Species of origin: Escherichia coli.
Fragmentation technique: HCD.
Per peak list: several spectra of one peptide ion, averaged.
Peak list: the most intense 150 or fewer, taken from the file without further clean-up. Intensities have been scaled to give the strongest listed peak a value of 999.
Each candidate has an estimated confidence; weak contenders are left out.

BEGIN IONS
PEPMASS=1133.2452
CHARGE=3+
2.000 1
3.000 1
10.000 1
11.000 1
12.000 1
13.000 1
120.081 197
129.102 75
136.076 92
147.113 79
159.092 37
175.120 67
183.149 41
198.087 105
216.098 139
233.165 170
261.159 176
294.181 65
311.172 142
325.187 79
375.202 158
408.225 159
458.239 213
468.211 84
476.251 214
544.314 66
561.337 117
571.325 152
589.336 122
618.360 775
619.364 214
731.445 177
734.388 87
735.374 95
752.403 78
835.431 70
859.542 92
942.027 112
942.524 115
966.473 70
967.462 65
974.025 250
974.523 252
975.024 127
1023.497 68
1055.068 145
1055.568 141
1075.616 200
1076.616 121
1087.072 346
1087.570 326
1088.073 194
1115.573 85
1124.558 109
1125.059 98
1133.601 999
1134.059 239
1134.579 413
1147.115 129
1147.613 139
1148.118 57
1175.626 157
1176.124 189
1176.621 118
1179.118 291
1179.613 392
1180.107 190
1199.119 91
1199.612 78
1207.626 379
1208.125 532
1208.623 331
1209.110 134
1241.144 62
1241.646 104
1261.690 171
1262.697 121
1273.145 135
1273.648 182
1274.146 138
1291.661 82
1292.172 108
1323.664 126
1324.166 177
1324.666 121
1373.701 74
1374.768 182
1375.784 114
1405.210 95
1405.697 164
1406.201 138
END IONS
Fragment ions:
* 147.113 = y1
* 294.181 = y2
* 408.225 = y3
* 618.360 = y5
* 731.445 = y6
* 859.542 = y7
* 1075.616 = y9
* 1261.690 = y10
* 1374.768 = y11
* 974.025 = y16++
* 1087.072 = y18++
* 1179.118 = y20++
* 1207.626 = y21++
* 1273.145 = y22++
* 1323.664 = y23++
* 1405.210 = y24++
* 261.159 = b2
* 375.202 = b3
* 476.251 = b4
* 589.336 = b5
* 752.403 = b6
* 129.102 = y1-H2O
* 942.027 = y16-CH4SO++
* 1055.068 = y18-CH4SO++
* 1147.115 = y20-CH4SO++
* 1175.626 = y21-CH4SO++
* 1199.119 = y21-NH3++
* 1241.144 = y22-CH4SO++
* 1291.661 = y23-CH4SO++
* 458.239 = b4-H2O
* 571.325 = b5-H2O
* 734.388 = b6-H2O
* 735.374 = b6-NH3
* 835.431 = b7-H2O
* 966.473 = b8-H2O
* 967.462 = b8-NH3
* 1023.497 = b9-H2O
* 233.165 = a2
* 561.337 = a5
* 198.087 = NT-H2O internal
* 216.098 = NT internal
* 325.187 = PLN internal
* 120.081 = F immonium
* 136.076 = Y immonium
* 159.092 = W immonium
* 619.364 = y5 iso1
* 942.524 = y16-CH4SO++ iso1
* 974.523 = y16++ iso1
* 975.024 = y16++ iso2
* 1055.568 = y18-CH4SO++ iso1
* 1076.616 = y9 iso1
* 1087.570 = y18++ iso1
* 1088.073 = y18++ iso2
* 1147.613 = y20-CH4SO++ iso1
* 1148.118 = y20-CH4SO++ iso2
* 1176.124 = y21-CH4SO++ iso1
* 1176.621 = y21-CH4SO++ iso2
* 1179.613 = y20++ iso1
* 1180.107 = y20++ iso2
* 1199.612 = y21-NH3++ iso1
* 1208.125 = y21++ iso1
* 1208.623 = y21++ iso2
* 1209.110 = y21++ iso3
* 1241.646 = y22-CH4SO++ iso1
* 1262.697 = y10 iso1
* 1273.648 = y22++ iso1
* 1274.146 = y22++ iso2
* 1292.172 = y23-CH4SO++ iso1
* 1324.166 = y23++ iso1
* 1324.666 = y23++ iso2
* 1375.784 = y11 iso1
* 1405.697 = y24++ iso1
* 1406.201 = y24++ iso2
Possible sequences:
1. FLNTLYTMGPSPEPNM[+15.9949]TILWSEKLPLNFK (prob. 99%)
Modifications: oxidation on M16
Chemical formula: C158H241N35O44S2
Calculated mass: 3396.7138 Da
Intensity explained: 83%
Bonds covered: 19 of 28
Protein match: Formate acetyltransferase 1 (pflB, P09373)
Location: 357-385
Species: Escherichia coli
Residues whose order the peaks leave open: F1-L2, P10-S11, P12-E13, P14-I18, S21-E22, P25-L26